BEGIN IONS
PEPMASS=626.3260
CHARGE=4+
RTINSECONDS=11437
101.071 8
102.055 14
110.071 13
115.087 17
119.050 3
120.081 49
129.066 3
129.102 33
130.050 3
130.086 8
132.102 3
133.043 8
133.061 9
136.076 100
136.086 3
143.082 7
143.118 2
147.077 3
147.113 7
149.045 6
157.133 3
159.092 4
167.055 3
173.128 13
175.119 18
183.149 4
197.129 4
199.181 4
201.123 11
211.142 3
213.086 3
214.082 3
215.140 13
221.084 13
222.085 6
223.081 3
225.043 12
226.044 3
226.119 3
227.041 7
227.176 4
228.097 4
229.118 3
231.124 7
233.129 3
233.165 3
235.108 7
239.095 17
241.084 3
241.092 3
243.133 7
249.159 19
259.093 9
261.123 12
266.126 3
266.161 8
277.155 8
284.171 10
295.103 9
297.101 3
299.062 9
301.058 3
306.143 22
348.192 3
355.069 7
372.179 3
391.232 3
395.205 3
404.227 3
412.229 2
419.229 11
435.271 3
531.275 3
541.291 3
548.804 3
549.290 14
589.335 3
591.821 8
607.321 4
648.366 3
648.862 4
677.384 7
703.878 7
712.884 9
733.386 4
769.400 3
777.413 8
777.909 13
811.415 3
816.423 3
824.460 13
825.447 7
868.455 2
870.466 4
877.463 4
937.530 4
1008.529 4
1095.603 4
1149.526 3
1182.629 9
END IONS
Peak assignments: 136.076 imm(Y) | 120.081 imm(F) | 129.102 y1-H2O | 306.143 b3 | 249.159 internal YL-CO | 115.087 a2 | 549.290 y4 | 102.055 imm(E) | 824.460 y6 | 110.071 imm(H) | 777.909 y13++ 13C | 173.128 internal SL-CO | 215.140 internal LE-CO | 419.229 b4 | 201.123 internal SL | 284.171 y2 | 712.884 y12++ | 259.093 internal EE | 1182.629 y10 | 133.043 imm(C(cam)) | 591.821 y10++ | 777.413 y13++ | 130.086 y1-NH3 | 101.071 imm(Q) | 277.155 internal YL | 266.161 y2-H2O | 143.082 b2 | 147.113 y1 | 243.133 internal LE | 235.108 internal AY | 703.878 y12-H2O++ | 677.384 y5 | 199.181 internal LL-CO | 1095.603 y9 | 877.463 y15++ | 937.530 y7 | 227.176 internal LL | 648.862 y11++ 13C | 531.275 y4-H2O | 395.205 y3-NH3 | 266.126 internal HQ | 589.335 b6 | 648.366 y11++ | 348.192 internal AYL | 372.179 internal LEE | 391.232 a4 | 541.291 internal FKHQ | 412.229 y3 | 868.455 y15-H2O++
Ranked matches:
  AAYLLGC(cam)SLEELSSAIFKHQHK: firm, 99%
Mods: carbamidomethylation on C7 | Chemical formula: C112H176N30O33S | Share of listed intensity explained: 68% | Backbone bonds with an ion: 17 of 21 | Organism: Homo sapiens | Residues whose order the peaks leave open: L5-G6, S8-L9, S14-A15

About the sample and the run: Sampled organism(s): Homo sapiens. Recorded for this sample: material: primary fibroblasts; treatment: interleukin 1-beta; extract: cytoplasmic fraction; method: Q Exactive, data-dependent, label-free. Digestion was done with trypsin. Fragmented using HCD.